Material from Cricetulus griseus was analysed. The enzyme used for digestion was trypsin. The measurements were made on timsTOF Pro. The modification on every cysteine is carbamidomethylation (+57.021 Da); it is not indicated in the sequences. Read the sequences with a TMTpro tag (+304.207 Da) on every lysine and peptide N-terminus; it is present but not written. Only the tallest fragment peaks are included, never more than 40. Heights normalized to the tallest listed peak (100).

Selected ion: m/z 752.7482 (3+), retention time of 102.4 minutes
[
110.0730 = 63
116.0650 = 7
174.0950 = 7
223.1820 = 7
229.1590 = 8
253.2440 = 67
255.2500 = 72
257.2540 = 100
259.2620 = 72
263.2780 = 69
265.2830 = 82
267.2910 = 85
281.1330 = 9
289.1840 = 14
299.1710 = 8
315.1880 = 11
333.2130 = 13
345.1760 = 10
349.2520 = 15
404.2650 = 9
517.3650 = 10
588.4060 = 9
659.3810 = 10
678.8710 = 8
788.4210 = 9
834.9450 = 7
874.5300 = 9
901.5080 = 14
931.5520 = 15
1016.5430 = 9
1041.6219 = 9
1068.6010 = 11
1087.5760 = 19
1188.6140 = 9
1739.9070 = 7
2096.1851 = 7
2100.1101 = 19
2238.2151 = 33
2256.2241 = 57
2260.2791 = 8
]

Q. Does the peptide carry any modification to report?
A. Negative.

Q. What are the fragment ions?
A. {"y7": 659.3810, "y8": 788.4210, "y9": 901.5080, "y10": 1016.5430, "y11": 1087.5760, "y12": 1188.6140, "b2": 517.3650, "b3": 588.4060, "b6": 874.5300, "b7": 931.5520, "b8": 1068.6010, "b14^2": 834.9450, "b15": 1739.9070, "precursor": 2256.2241, "immonium H": 110.0730}

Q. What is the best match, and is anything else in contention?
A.
1. VIAQGTGHTADLEAALGTAR | firm

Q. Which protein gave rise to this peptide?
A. Alanine--tRNA ligase (AARS, A0A8C2LLN4), residues 954 to 973 (other genes whose proteins hold it: 1).

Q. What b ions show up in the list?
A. b2, b3, b6, b7, b8, b14 and b15.

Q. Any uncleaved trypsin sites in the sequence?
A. No.

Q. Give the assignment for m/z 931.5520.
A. The ion at m/z 931.5520 is b7, corresponding to the first 7 residues (VIAQGTG), charge 1+.